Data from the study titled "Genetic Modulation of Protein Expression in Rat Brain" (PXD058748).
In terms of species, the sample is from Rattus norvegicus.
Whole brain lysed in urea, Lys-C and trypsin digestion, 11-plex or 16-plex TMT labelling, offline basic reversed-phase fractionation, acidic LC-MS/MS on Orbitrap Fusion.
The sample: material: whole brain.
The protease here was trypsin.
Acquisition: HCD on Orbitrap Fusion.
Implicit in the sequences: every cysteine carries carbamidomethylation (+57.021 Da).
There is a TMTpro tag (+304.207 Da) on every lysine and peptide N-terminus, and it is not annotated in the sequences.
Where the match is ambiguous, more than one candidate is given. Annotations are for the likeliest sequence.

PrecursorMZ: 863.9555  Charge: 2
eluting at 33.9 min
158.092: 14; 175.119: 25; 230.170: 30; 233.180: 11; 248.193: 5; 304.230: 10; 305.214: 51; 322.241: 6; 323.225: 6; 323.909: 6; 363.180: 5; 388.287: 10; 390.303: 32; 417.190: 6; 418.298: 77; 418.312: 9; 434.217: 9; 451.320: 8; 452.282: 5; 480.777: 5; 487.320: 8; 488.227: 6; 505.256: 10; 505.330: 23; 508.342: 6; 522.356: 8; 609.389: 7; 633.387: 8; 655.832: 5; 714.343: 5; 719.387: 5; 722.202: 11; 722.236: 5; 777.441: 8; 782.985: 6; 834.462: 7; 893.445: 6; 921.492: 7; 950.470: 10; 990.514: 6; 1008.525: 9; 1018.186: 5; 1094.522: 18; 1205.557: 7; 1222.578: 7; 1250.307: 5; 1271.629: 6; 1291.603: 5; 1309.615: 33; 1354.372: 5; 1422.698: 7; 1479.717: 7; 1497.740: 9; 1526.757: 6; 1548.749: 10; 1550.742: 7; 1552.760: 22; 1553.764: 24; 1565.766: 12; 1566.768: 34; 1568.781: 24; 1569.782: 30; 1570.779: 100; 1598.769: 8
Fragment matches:
158.092 y(1)-NH3
175.119 y(1)
305.214 intact tag
363.180 y(3)
390.303 a(1)
417.190 y(4)-NH3
418.298 b(1)
434.217 y(4)
487.320 b(2)-H2O
488.227 y(5)-NH3
505.256 y(5)
505.330 b(2)
633.387 b(3)
719.387 y(7)
777.441 b(5)
834.462 b(6)
893.445 y(9)
921.492 b(7)
950.470 y(10)
990.514 b(8)-H2O
1008.525 b(8)
1094.522 y(12)
1205.557 y(13)-NH3
1222.578 y(13)
1291.603 y(14)-H2O
1309.615 y(14)
Call: LSQGSGSSITAAGMR (confidence 99%)
Formula: C64[13C]7H124N20[15N]2O25S | Theoretical neutral mass: 1725.9004 Da | Share of listed intensity explained: 45% | Backbone bonds with an ion: 11 of 14 | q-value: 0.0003 | Protein: Ras/Rap GTPase-activating protein SynGAP (Syngap1, Q9QUH6) | Protein positions: 891-905 | Protein's organism: Rattus norvegicus | Measured neutral mass: 1725.896 Da